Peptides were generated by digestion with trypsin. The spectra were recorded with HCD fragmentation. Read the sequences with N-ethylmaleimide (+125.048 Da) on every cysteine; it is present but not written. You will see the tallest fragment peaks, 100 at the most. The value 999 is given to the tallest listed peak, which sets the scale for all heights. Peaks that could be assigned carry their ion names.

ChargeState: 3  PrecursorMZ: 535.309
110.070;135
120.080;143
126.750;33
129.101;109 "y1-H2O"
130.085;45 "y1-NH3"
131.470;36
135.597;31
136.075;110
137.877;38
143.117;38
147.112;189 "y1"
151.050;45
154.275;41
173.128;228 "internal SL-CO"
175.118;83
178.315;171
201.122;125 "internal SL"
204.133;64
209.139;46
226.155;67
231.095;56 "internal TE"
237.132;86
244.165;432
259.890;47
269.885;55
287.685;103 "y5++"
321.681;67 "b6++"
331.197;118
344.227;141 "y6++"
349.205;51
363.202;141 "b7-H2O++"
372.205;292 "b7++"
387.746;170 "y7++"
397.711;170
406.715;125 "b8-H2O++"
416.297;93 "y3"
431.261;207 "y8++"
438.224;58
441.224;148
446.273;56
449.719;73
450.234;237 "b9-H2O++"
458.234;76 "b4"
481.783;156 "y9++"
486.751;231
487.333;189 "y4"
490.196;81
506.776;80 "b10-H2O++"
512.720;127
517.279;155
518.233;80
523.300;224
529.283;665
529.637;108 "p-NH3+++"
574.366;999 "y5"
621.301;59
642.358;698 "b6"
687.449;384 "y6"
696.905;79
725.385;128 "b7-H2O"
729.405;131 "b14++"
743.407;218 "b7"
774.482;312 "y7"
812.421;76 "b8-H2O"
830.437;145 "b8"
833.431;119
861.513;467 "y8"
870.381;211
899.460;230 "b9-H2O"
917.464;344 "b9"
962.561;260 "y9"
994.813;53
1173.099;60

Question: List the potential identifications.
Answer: RTEAALTSSLSALRK [0.99]

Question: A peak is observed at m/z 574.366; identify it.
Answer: The ion y5 accounts for m/z 574.366: the last 5 residues (SALRK), charge 1+.